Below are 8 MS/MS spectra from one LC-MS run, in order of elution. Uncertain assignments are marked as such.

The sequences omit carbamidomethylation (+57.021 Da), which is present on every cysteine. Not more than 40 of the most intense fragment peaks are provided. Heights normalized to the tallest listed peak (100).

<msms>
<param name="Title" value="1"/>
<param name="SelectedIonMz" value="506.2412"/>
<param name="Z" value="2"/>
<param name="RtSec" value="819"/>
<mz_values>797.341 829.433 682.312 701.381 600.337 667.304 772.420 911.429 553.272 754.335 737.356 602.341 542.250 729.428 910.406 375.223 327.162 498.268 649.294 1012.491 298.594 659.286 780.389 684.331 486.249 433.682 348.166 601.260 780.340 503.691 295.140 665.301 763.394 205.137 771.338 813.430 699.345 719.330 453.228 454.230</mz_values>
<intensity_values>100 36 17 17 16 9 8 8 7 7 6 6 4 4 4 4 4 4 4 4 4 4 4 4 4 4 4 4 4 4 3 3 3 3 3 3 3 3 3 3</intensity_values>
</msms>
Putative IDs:
#1 TIDETNYR | fairly confident, 90%
Precursor error: +0.9 ppm
Backbone bonds with an ion: 3 of 7
Source protein: UvrABC system protein B (uvrB, A0A1J7BRE5)
Position in protein: 562-569
Protein's organism: Flavobacterium johnsoniae
Precursor neutral mass: 1010.468 Da
Peak identities:
553.27: y(4)
682.31: y(5)
797.34: y(6)
665.30: y(5)-NH3
542.25: b(5)-H2O

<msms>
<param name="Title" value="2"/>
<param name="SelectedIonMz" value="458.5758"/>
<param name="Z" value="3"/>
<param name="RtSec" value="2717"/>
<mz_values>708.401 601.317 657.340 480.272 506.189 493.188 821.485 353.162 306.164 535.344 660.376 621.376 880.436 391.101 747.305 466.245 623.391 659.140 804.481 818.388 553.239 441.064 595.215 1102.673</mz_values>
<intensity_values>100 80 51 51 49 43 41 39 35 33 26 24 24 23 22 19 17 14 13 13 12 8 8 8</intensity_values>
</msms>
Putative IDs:
#1 ATGEGHISSIVFR | fairly confident, 90%
Precursor error: -3.2 ppm
Backbone bonds with an ion: 3 of 12
Precursor neutral mass: 1372.706 Da
Peak identities:
708.40: y(6)
821.49: y(7)
601.32: y(11)++
553.24: b(6)

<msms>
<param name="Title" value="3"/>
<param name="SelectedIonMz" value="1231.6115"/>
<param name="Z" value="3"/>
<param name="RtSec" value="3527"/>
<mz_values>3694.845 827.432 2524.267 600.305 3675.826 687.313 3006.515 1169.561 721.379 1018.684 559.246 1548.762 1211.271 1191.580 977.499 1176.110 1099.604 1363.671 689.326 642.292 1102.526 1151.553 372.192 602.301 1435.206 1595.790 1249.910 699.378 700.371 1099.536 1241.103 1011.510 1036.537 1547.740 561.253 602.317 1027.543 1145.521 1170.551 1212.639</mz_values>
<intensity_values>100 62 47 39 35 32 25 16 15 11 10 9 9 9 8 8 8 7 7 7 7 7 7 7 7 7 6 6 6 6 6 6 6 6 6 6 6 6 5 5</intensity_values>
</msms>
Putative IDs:
#1 CDIAVGAPLNSAPTQQVQTTQAQTGQTVQVNPNQK | fairly confident, 90%
Precursor error: -2.6 ppm
Backbone bonds with an ion: 10 of 34
Source protein: Hypothetical lipoprotein (Fjoh_1339, A5FK94)
Position in protein: 82-116
Protein's organism: Flavobacterium johnsoniae
Precursor neutral mass: 3691.813 Da
Peak identities:
600.31: y(5)
699.38: y(6)
827.43: y(7)
1027.54: y(9)
1212.64: y(11)
721.38: y(13)++
2524.27: y(23)
3006.52: y(28)
559.25: b(5)
687.31: b(7)
1011.51: b(10)
1169.56: b(12)
372.19: y(3)-NH3
977.50: y(18)-NH3++
1151.55: b(12)-H2O

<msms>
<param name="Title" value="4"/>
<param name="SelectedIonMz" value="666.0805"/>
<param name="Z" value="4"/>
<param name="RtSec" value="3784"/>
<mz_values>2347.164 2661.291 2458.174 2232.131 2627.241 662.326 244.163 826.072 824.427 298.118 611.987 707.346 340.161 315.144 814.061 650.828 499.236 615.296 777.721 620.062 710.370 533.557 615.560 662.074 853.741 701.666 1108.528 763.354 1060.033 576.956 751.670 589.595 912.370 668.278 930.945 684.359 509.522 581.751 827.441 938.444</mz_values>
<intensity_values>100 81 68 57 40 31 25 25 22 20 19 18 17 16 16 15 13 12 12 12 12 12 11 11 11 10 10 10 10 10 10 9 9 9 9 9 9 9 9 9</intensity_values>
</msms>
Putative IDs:
#1 WQDLNGDGKIDGNDRDFLGTSLPK | fairly confident, 90%
Precursor error: +3.7 ppm
Backbone bonds with an ion: 6 of 23
Source protein: TonB-linked outer membrane protein, SusC/RagA family (SAMN05444388_101374, A0A1M5GE35)
Position in protein: 862-885
Protein's organism: Flavobacterium johnsoniae
Precursor neutral mass: 2660.293 Da
Peak identities:
244.16: y(2)
710.37: y(13)++
824.43: y(15)++
1060.03: y(20)++
2232.13: y(21)
2347.16: y(22)
315.14: b(2)
2458.17: y(23)-NH3
298.12: b(2)-NH3
2661.29: prec

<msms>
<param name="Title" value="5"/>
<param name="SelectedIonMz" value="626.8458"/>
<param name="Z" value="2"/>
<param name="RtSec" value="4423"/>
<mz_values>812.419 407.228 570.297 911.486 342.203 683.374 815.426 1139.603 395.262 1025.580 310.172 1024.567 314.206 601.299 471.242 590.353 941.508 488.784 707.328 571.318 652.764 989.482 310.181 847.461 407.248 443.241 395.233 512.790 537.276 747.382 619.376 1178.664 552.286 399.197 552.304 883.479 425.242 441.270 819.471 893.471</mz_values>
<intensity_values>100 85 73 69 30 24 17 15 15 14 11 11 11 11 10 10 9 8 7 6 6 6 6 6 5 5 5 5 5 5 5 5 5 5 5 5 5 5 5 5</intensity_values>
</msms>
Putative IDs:
#1 LDLVELYPYK | confident, 99%
Precursor error: +1.6 ppm
Backbone bonds with an ion: 8 of 9
Source protein: beta-N-acetylhexosaminidase (SAMN05444388_102381, A0A1M5J4G6)
Position in protein: 244-253
Protein's organism: Flavobacterium johnsoniae
Precursor neutral mass: 1251.677 Da
Peak identities:
310.17: y(2)
407.23: y(3)
570.30: y(4)
683.37: y(5)
812.42: y(6)
911.49: y(7)
1024.57: y(8)
512.79: y(8)++
1139.60: y(9)
342.20: b(3)
441.27: b(4)
893.47: y(7)-H2O
552.30: b(5)-H2O
314.21: a(3)

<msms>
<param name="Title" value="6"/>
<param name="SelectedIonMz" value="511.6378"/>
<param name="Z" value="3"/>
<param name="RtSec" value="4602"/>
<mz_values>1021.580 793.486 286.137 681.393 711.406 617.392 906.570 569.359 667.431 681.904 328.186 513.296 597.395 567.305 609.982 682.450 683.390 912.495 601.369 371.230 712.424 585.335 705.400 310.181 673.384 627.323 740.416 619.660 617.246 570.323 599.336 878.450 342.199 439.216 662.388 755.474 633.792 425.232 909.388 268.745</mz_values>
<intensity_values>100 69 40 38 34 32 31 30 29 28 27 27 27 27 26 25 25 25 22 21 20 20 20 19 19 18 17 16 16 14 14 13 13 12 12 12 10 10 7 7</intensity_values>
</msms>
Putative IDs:
#1 IGEVLDLIIEKYK | confident, 99%
Precursor error: +3.5 ppm
Backbone bonds with an ion: 6 of 12
Source protein: Phosphate acetyltransferase (SAMN05444388_10446, A0A1M5M4L0)
Position in protein: 86-98
Protein's organism: Flavobacterium johnsoniae
Precursor neutral mass: 1531.892 Da
Peak identities:
310.18: y(2)
567.31: y(4)
793.49: y(6)
906.57: y(7)
1021.58: y(8)
681.90: y(11)++
627.32: b(6)
740.42: b(7)
662.39: y(5)-H2O
673.38: y(11)-NH3++
599.34: a(6)
712.42: a(7)
328.19: VLD internal
371.23: IEK internal

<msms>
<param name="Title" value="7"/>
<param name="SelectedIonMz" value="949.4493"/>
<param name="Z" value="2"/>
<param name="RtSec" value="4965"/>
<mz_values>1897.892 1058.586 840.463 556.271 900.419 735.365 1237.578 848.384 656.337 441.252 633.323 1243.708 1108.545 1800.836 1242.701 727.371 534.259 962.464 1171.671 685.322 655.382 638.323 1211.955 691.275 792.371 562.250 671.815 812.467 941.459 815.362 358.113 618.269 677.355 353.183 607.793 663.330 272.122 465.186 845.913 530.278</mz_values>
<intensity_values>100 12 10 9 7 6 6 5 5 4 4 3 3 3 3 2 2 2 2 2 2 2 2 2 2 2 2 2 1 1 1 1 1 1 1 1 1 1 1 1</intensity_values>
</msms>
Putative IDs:
#1 VPYDSVEFIYEDFFK | fairly confident, 90%
Precursor error: +1.0 ppm
Backbone bonds with an ion: 7 of 14
Source protein: RagB/SusD domain protein (Fjoh_2044, A5FI96)
Position in protein: 168-182
Protein's organism: Flavobacterium johnsoniae
Precursor neutral mass: 1896.884 Da
Peak identities:
441.25: y(3)
556.27: y(4)
685.32: y(5)
848.38: y(6)
1108.55: y(8)
1237.58: y(9)
562.25: b(5)
534.26: a(5)
1897.89: prec
Probably mixed in: VWDGVVALPIIGTLDSSR/2 at m/z 949.52, with b(6) 656.34, y(7) 735.37, b(8) 840.46, y(10) 1058.59, y(11) 1171.67, y(12) 1242.70

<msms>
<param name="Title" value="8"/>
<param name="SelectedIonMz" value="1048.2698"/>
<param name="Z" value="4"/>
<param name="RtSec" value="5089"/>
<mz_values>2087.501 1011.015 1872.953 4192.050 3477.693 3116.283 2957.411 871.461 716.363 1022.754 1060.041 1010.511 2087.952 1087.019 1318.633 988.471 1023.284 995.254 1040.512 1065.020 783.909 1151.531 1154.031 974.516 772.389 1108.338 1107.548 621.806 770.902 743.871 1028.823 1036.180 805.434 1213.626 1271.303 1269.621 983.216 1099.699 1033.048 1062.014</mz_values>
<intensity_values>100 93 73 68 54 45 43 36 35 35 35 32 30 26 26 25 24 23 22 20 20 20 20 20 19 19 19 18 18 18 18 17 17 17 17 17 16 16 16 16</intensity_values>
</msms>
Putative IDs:
#1 NGLVSMLGVTNGNLNQSNEEVFYTAGPNTNTTHSPSILAK | tentative, 60%
Precursor neutral mass: 4189.050 Da
Peak identities:
1872.95: y(18)
1010.51: y(19)++
1060.04: y(20)++
1269.62: y(36)+++
772.39: b(8)
871.46: b(9)

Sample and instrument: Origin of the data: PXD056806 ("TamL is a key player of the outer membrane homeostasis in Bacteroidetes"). Sampled organism(s): Flavobacterium johnsoniae. Protease for the digest: trypsin. Instrument = timsTOF Pro.